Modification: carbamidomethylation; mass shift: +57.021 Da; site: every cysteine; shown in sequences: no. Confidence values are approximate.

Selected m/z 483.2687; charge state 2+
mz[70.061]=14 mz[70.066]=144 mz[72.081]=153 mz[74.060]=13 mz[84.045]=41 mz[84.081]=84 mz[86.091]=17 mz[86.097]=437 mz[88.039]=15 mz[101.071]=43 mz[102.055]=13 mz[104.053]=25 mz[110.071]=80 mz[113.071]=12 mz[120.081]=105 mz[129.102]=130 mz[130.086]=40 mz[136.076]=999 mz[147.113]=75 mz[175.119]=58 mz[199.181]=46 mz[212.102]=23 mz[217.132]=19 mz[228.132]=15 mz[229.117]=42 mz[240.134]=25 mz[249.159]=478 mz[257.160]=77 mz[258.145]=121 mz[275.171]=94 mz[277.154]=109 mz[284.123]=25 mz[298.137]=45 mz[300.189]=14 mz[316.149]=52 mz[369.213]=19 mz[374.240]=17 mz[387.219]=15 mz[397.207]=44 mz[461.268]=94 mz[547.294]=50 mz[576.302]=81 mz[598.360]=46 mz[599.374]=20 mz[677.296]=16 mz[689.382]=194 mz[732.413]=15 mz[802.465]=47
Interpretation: YLLDSVQK - near certain, 99%
Chemical formula: C44H72N10O14 | Error: -0.1 ppm | Bond coverage: 7 of 7 | From protein: glutamate dehydrogenase [NAD(P)(+)] (DPMN_024306, A0A9D4LPJ0) | Protein positions: 450-457 | Measured neutral mass: 964.523 Da
Ions assigned: y1+ = 147.113, y2+ = 275.171, y3+ = 374.240, y4+ = 461.268, y5+ = 576.302, y6+ = 689.382, y7+ = 802.465, b2+ = 277.154, y1-H2O+ = 129.102, y1-NH3+ = 130.086, y2-H2O+ = 257.160, y2-NH3+ = 258.145, a2+ = 249.159, int(VQ) = 228.132, int(LD) = 229.117, int(LDS-H2O) = 298.137, int(LDS) = 316.149, immonium V = 72.081, immonium Q-NH3 = 84.045, immonium K-NH3 = 84.081, immonium L/I = 86.097, immonium D = 88.039, immonium Q = 101.071, immonium Y = 136.076

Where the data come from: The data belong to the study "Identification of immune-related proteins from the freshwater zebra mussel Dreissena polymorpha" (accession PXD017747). organism=Dreissena polymorpha. Protein cleavage by trypsin. The spectra were recorded on Q Exactive HF.